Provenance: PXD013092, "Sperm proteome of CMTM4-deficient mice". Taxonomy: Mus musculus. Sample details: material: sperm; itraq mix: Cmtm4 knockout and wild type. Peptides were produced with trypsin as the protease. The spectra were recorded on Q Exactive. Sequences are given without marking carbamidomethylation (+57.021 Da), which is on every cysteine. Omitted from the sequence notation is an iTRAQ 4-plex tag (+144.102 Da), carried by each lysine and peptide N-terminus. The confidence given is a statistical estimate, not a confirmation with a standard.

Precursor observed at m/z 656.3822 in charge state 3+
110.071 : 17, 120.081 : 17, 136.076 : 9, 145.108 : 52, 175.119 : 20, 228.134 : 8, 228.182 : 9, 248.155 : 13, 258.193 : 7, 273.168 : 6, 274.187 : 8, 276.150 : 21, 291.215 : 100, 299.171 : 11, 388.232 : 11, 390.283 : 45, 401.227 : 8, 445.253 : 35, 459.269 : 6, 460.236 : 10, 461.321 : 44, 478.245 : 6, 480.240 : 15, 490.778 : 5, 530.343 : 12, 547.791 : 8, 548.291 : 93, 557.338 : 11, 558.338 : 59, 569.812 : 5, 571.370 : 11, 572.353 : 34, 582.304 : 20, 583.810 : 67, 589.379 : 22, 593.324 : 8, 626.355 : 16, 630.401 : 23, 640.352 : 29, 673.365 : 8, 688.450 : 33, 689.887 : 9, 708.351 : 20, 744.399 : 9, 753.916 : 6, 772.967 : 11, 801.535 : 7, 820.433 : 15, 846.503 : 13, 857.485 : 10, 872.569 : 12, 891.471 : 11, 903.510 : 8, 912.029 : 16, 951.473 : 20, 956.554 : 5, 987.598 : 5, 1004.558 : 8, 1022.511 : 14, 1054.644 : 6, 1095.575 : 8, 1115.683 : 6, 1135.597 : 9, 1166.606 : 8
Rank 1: MFGIDKDAIVQAVK (99%)
Modifications: only the fixed ones | Calculated monoisotopic mass: 1966.1287 Da | Mass error: -2.0 ppm | Bonds covered: 13 of 13 | Species: Mus musculus | Neutral mass: 1966.125 Da | Order not shown by the fragments: none
Fragment annotation:
imm(F): 120.081
whole tag: 145.108
int. VQ: 228.134
a1: 248.155
y1-NH3: 274.187
b1: 276.150
y1: 291.215
int. VQA: 299.171
int. DK: 388.232
y2: 390.283
int. KDA: 459.269
y3: 461.321
b3: 480.240
b6 2+: 490.778
b7 2+: 548.291
int. GIDK: 558.338
y4-H2O: 571.370
y4-NH3: 572.353
b8 2+: 583.810
y4: 589.379
b4: 593.324
y9 2+: 630.401
b9 2+: 640.352
y5: 688.450
b10 2+: 689.887
b5: 708.351
b11 2+: 753.916
y12 2+: 772.967
y6: 801.535
y13 2+: 846.503
y7: 872.569
y8: 987.598
b7: 1095.575
b8: 1166.606